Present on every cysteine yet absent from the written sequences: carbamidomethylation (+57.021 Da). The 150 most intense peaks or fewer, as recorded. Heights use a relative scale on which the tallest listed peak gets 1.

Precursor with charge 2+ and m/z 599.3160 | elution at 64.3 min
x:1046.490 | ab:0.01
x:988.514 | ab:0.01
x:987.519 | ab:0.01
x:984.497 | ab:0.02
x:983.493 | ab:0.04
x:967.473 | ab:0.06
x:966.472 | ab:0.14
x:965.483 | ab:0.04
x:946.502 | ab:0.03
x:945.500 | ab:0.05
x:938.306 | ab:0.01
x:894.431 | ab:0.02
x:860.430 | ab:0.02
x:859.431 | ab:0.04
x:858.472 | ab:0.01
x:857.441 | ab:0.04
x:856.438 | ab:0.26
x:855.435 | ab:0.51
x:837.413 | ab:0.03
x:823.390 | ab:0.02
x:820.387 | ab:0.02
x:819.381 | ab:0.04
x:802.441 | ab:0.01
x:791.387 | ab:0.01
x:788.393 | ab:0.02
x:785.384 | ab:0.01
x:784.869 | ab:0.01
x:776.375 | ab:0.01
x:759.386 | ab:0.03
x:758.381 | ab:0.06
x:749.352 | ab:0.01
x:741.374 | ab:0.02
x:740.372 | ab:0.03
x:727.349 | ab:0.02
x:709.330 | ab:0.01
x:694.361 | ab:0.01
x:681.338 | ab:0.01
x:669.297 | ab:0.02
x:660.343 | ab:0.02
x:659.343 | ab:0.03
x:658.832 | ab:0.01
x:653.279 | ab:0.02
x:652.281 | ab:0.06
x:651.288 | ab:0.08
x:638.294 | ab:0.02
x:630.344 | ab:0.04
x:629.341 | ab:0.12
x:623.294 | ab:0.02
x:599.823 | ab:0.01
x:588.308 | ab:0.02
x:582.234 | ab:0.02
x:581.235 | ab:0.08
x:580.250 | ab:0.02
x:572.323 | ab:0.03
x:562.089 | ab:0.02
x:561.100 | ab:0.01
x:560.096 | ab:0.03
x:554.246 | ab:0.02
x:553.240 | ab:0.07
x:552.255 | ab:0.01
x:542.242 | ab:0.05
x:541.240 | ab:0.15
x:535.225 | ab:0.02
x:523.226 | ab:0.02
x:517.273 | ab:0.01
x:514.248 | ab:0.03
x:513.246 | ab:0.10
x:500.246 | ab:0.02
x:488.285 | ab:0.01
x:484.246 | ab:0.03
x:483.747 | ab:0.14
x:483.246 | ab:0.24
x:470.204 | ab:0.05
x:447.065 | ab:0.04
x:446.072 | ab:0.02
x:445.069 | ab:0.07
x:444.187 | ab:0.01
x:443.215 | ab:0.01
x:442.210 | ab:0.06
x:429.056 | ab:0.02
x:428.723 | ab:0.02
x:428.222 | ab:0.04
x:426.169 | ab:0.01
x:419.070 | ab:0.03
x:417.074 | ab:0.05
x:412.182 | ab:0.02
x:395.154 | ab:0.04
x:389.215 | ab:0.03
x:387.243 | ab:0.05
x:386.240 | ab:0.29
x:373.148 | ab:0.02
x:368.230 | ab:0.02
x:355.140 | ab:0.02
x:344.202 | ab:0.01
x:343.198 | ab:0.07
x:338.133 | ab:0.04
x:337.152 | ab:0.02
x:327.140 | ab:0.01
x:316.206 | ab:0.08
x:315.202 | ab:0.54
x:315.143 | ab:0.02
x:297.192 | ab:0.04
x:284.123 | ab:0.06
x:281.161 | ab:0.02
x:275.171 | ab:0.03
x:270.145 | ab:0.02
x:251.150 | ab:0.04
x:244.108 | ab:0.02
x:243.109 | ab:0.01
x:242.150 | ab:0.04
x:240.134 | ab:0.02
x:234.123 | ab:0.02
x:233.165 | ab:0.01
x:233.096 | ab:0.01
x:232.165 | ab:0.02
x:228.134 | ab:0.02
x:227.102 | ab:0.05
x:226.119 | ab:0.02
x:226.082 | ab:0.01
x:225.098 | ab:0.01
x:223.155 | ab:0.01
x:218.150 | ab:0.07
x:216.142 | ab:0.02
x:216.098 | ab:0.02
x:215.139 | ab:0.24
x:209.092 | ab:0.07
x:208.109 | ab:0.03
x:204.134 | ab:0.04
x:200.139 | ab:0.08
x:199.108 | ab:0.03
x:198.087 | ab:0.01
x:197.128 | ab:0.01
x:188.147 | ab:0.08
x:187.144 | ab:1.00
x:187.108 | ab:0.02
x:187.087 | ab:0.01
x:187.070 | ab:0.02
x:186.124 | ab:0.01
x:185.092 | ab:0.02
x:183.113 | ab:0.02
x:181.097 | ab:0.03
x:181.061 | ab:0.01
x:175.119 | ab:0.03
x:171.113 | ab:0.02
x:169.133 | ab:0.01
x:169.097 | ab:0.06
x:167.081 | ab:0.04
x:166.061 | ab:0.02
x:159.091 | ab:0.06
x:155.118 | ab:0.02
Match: TIQPEGWAPAK, probability 99%
Modified residues: none; Theoretical neutral mass: 1196.6190 Da; Precursor mass error: -1.3 ppm; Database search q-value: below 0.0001; Source protein: Endoribonuclease L-PSP family protein (SPOA0400, Q5LKI1); Measured neutral mass: 1196.617 Da
Peak identities: 187.14 a2, 315.20 y3, 855.44 y8, 386.24 y4, 856.44 y8 M+1, 215.14 b2, 483.25 y9-H2O++, 541.24 PEGWA internal, 483.75 y9-H2O++ M+1, 966.47 y9-NH3, 629.34 y6, 200.14 y2-H2O, 188.15 a2 M+1, 316.21 y3 M+1, 209.09 PE-H2O internal, 218.15 y2, 343.20 b3, 284.12 PEG internal, 159.09 imm W, 967.47 y9-NH3 M+1, 758.38 y7, 169.10 AP internal, 227.10 PE internal, 387.24 y4 M+1, 542.24 PEGWA internal M+1, 470.20 PEGW internal, 428.22 y8++, 630.34 y6 M+1, 965.48 y9-H2O, 857.44 y8 M+2, 983.49 y9, 242.15 IQ internal, 297.19 y3-H2O, 740.37 y7-H2O, 572.32 y5, 199.11 PE-CO internal, 759.39 y7 M+1, 484.25 y9-H2O++ M+2, 315.14 GWA internal, 216.14 b2 M+1, 226.12 QP internal, 428.72 y8++ M+1, 355.14 EGW-H2O internal, 984.50 y9 M+1, 244.11 GW internal, 240.13 APA internal, 368.23 y4-H2O, 412.18 QPEG internal, 741.37 y7-H2O M+1, 187.07 EG internal, 373.15 EGW internal, 638.29 PEGWAP internal, 444.19 EGWA internal, 197.13 b2-H2O, 344.20 b3 M+1

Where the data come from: Species listed for the study: Alteromonas macleodii and Ruegeria pomeroyi DSS-3. Protein digestion was performed with trypsin. The mass spectrometer was Orbitrap Fusion.